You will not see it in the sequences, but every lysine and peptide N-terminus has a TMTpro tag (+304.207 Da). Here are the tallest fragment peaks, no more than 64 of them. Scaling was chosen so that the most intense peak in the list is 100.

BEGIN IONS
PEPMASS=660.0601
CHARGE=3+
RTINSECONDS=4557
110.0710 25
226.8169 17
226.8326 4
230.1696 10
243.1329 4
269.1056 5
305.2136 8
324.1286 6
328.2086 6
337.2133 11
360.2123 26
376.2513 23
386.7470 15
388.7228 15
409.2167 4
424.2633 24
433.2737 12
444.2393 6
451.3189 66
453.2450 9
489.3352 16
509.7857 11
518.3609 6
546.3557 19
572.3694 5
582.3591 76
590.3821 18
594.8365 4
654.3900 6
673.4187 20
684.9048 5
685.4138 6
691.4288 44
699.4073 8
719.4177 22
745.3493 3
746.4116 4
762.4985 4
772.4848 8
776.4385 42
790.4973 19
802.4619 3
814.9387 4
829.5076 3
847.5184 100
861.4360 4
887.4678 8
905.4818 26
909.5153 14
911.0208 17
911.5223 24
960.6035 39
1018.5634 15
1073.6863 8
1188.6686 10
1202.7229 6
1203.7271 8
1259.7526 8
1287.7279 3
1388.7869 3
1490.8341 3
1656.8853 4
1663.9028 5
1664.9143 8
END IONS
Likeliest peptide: ALTTVGIIEGHMK [confident]
Chemical formula: C76[13C]14H154N18[15N]4O24S
Monoisotopic mass: 1977.1578 Da
Precursor error: +0.3 ppm
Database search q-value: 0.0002
Precursor neutral mass: 1977.158 Da
Residues the ladder does not order: none
Interpreted peaks: {"110.0710": "imm H", "243.1329": "int IE", "269.1056": "int HM", "305.2136": "intact tag", "324.1286": "int EGH", "360.2123": "y3++", "376.2513": "b1", "388.7228": "y4++", "444.2393": "y5-H2O++", "451.3189": "y1", "453.2450": "y5++", "489.3352": "b2", "509.7857": "y6++", "572.3694": "b3-H2O", "582.3591": "y2", "590.3821": "b3", "594.8365": "y8++", "673.4187": "b4-H2O", "691.4288": "b4", "719.4177": "y3", "762.4985": "a5", "772.4848": "b5-H2O", "776.4385": "y4", "790.4973": "b5", "829.5076": "b6-H2O", "847.5184": "b6", "887.4678": "y5-H2O", "905.4818": "y5", "960.6035": "b7", "1018.5634": "y6", "1073.6863": "b8", "1188.6686": "y8", "1202.7229": "b9", "1203.7271": "b9 iso1", "1259.7526": "b10", "1287.7279": "y9", "1388.7869": "y10"}

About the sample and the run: This sample is of Bdellovibrio bacteriovorus HD100 origin. Conditions of this sample: strain: HD100 and K-12 MG1655; material: cell pellet; genotype: wild type; medium: Ca/HEPES buffer. The digesting enzyme was trypsin. Recorded on Orbitrap Fusion Lumos.